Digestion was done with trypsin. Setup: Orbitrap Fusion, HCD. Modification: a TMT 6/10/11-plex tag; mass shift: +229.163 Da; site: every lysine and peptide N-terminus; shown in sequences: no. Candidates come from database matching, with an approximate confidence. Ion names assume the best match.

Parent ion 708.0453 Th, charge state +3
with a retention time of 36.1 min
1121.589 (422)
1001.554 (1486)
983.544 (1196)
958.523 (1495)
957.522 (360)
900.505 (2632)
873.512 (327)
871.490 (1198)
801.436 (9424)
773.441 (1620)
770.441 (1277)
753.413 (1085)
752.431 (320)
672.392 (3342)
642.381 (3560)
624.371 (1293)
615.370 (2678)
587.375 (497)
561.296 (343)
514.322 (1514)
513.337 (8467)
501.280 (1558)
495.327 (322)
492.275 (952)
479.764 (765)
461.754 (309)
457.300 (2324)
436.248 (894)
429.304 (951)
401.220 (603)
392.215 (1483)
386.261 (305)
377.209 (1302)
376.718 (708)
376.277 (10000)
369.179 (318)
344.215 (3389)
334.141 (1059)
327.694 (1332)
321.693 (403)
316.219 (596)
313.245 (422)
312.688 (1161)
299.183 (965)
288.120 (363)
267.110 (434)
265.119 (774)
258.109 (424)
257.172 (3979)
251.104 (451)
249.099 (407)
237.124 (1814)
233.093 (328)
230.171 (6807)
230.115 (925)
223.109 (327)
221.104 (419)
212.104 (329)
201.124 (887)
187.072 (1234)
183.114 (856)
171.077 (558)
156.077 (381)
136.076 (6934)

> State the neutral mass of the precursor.
2121.114 Da = 3 × (m/z − 1.00728).

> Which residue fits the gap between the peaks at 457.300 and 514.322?
They sit 57.022 apart, and that matches glycine (G) (residue mass 57.021).

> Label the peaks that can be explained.
376.28 -> y1; 513.34 -> y2; 257.17 -> y2^2; 642.38 -> y3; 321.69 -> y3^2; 770.44 -> y4; 871.49 -> y5; 436.25 -> y5^2; 958.52 -> y6; 479.76 -> y6^2; 1121.59 -> y7; 561.30 -> y7^2; 344.22 -> b1; 457.30 -> b2; 514.32 -> b3; 615.37 -> b4; 672.39 -> b5; 801.44 -> b6; 900.51 -> b7; 1001.55 -> b8; 495.33 -> y2-H2O; 624.37 -> y3-H2O; 312.69 -> y3-H2O^2; 752.43 -> y4-H2O; 753.41 -> y4-NH3; 376.72 -> y4-H2O^2; 377.21 -> y4-NH3^2; 983.54 -> b8-H2O; 316.22 -> a1; 429.30 -> a2; 587.38 -> a4; 773.44 -> a6; 183.11 -> int. VT-H2O; 187.07 -> int. GE; 201.12 -> int. VT; 212.10 -> int. TQ-H2O; 223.11 -> int. YS-CO; 230.12 -> int. TQ; 233.09 -> int. YS-H2O; 237.12 -> int. TY-CO; 249.10 -> int. EH-H2O; 251.10 -> int. YS; 258.11 -> int. QE; 265.12 -> int. TY; 267.11 -> int. EH; 288.12 -> int. TGE; 136.08 -> Y immonium; 230.17 -> tag ion

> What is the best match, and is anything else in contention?
* NLGTGEVTYSTQEHK	almost certain

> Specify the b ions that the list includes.
b1, b2, b3, b4, b5, b6, b7 and b8.